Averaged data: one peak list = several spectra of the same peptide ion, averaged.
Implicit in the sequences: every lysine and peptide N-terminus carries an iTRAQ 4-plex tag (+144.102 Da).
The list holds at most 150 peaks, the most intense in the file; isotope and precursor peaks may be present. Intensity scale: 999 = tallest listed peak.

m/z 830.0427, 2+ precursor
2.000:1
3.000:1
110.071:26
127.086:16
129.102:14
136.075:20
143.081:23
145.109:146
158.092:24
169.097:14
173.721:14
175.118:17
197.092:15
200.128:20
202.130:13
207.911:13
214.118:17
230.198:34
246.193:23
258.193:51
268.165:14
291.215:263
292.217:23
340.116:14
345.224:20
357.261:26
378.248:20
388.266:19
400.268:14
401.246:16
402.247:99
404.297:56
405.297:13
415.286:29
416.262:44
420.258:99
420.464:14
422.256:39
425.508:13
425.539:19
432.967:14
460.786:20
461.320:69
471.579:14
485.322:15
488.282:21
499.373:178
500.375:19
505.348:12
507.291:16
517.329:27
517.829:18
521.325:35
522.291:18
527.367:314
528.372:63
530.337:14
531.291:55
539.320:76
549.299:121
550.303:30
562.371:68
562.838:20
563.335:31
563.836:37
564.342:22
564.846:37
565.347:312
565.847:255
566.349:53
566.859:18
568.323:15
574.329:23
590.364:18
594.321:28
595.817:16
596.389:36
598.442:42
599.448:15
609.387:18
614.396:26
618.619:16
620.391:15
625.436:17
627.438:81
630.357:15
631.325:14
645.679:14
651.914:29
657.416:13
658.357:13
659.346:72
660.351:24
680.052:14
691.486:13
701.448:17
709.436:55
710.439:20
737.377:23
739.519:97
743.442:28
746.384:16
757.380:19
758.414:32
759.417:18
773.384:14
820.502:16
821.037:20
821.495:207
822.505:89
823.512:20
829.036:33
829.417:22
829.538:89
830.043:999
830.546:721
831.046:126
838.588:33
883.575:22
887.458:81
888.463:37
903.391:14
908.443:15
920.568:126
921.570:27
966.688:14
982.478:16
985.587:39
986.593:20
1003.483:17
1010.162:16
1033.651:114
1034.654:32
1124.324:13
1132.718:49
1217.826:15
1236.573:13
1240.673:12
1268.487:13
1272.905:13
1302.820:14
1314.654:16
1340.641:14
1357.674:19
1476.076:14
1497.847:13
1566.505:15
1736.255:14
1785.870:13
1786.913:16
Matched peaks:
- y1 +K, 291.215
- y2 +E, 420.258
- y3 +E, 549.299
- y4 +K, 821.495
- y5 +V, 920.568
- y5^2, 460.786
- y6 +L, 1033.651
- y6^2, 517.329
- y7 +V, 1132.718
- y7^2, 566.859
- y9 +GL, 1302.820
- y9^2, 651.914
- y10^2 +V, 701.448
- b1 +L, 258.193
- b2 +V, 357.261
- b4 +GL, 527.367
- b6 +VL, 739.519
- b7 +V, 838.588
- y2-18, 402.247
- y3-18, 531.291
- y8-18^2, 614.396
- a1, 230.198
- a4, 499.373
- precursor-18^2, 821.037
- precursor^2, 830.043
- internal VKEE, 630.357
- intact tag, 145.109
- y1 iso1, 292.217
- a4 iso1, 500.375
- y6^2 iso1, 517.829
- b4 iso1, 528.372
- y3 iso1, 550.303
- y4 iso1, 822.505
- y4 iso2, 823.512
- precursor^2 iso1, 830.546
- precursor^2 iso2, 831.046
- y5 iso1, 921.570
- y6 iso1, 1034.654
Sequence: LVGLVLVKEEK
Confidence: 99%
Monoisotopic mass: 1658.0708 Da
Matched intensity: 58%
Organism: Plasmodium falciparum

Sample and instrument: The sample originates from Plasmodium falciparum. Fragmentation mode: HCD.